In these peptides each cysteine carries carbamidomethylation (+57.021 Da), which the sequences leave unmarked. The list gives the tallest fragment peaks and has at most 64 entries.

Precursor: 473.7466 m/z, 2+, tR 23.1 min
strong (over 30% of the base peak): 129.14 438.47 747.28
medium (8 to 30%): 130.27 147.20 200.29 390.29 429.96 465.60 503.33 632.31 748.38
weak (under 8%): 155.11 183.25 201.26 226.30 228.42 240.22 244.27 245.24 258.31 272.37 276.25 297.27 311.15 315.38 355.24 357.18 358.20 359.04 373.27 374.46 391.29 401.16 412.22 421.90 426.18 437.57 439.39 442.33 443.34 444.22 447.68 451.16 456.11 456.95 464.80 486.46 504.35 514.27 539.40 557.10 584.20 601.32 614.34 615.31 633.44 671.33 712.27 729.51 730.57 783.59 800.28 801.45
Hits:
1. AKDELNEK (confidence 0.99)
Modifications: none | Elemental formula: C39H67N11O16 | Calculated monoisotopic mass: 945.4767 Da | Bonds covered: 7 of 7 | Source protein: Retinaldehyde-binding protein 1 (Rlbp1, Q9Z275) | Protein positions: 48-55 | Precursor neutral mass: 945.479 Da | Stretches of unproven order: none
Annotated peaks: 129.14 [y1-H2O+], 147.20 [y1+], 183.25 [b2-NH3+], 200.29 [b2+], 258.31 [y2-H2O+], 276.25 [y2+], 315.38 [b3+], 373.27 [y3-NH3+], 390.29 [y3+], 391.29 [y3+ M+1], 438.47 [y7++], 444.22 [b4+], 464.80 [precursor-H2O++], 486.46 [y4-NH3+], 503.33 [y4+], 504.35 [y4+ M+1], 614.34 [y5-H2O+], 615.31 [y5-H2O+ M+1], 632.31 [y5+], 633.44 [y5+ M+1], 729.51 [y6-H2O+], 730.57 [y6-H2O+ M+1], 747.28 [y6+], 748.38 [y6+ M+1]

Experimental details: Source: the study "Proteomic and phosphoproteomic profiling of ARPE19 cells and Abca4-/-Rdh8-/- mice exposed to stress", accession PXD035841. Organisms in this study: Homo sapiens and Mus musculus. Sample conditions: genotype: Abca4-/-Rdh8-/- double knockout; material: retina. Digested with trypsin. The peptide ions were fragmented by HCD; the mass spectrometer was Orbitrap Fusion Lumos. Fragment m/z values are accurate only to about 0.5.